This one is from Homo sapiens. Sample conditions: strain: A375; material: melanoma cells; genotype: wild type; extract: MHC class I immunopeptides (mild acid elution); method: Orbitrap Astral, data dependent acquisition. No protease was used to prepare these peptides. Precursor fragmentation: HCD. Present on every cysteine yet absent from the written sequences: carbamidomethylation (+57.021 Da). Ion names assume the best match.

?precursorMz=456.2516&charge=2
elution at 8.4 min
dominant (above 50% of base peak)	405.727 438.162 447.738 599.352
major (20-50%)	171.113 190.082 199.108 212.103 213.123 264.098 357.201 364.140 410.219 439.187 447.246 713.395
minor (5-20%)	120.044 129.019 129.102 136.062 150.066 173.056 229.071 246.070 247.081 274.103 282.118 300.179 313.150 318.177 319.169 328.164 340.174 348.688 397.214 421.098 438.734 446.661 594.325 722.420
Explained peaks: 190.082 y2, 318.177 y3, 599.352 y6, 300.179 y6++, 713.395 y7, 357.201 y7++, 405.727 y8++, 199.108 b2, 313.150 b3, 594.325 b6, 722.420 b7, 173.056 y2-NH3, 348.688 y7-NH3++, 397.214 y8-NH3++, 410.219 b8-NH3++, 171.113 a2, 447.246 precursor-H2O++, 447.738 precursor-NH3++, 212.103 int PN
Leading candidate: TPNPALKNG (prob. 99%)
Formula: C39H66N12O13
Monoisotopic mass: 910.4872 Da
Explained intensity: 56%
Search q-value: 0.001
Organism: Homo sapiens
Observed mass: 910.489 Da